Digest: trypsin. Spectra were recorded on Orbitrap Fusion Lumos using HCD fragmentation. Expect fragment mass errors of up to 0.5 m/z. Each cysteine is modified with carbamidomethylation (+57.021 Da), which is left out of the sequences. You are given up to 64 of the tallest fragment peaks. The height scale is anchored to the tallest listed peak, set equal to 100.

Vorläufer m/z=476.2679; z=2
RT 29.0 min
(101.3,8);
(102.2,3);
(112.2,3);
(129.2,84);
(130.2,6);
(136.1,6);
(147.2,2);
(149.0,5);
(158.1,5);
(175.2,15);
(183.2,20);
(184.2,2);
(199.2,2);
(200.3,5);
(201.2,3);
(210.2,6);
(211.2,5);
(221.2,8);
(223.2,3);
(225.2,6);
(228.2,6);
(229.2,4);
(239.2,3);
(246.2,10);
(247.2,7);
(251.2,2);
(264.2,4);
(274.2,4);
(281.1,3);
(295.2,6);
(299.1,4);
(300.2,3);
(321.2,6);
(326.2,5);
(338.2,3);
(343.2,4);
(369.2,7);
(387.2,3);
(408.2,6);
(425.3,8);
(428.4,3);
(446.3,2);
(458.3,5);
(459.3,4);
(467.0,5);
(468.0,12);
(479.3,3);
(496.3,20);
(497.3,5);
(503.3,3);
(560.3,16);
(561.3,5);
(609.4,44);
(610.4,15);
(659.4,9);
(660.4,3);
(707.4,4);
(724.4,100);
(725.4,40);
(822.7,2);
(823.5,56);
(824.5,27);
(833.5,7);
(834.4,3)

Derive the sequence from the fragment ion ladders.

The 2+ precursor ion, m/z 476.2679, has neutral mass 950.521 Da.

y series read C-terminus first; origin at water plus a proton (19.018):
y1 175.2: +156.2 = R
y2 338.2: +163.0 = Y
y3 425.3: +87.1 = S
y4 496.3: +71.0 = A
y5 609.4: +113.1 = L/I
y6 724.4: +115.0 = D
y7 823.5: +99.1 = V
Spacing between the final y ion and MH+: 128.0 = K/Q

From a start of one proton (1.007), the b ions read from the N-terminal end:
b2 228.2: +227.2 = a mass that would fit A + R, or K/Q + V, or L/I + N
b3 343.2: +115.0 = D

The peptide that matches is KVDLASYR, with a calculated mass of 950.519 Da. The ladders do not distinguish L from I or K from Q.

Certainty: almost certain, 99%
Fragment matches:
175.2  y1
338.2  y2
425.3  y3
496.3  y4
609.4  y5
724.4  y6
823.5  y7
228.2  b2
343.2  b3
158.1  y1-NH3
321.2  y2-NH3
408.2  y3-NH3
479.3  y4-NH3
707.4  y6-NH3
210.2  b2-H2O
326.2  b3-NH3
101.3  a1
200.3  a2
428.4  a4
136.1  immonium Y
497.3  y4 isotope
610.4  y5 isotope
725.4  y6 isotope
824.5  y7 isotope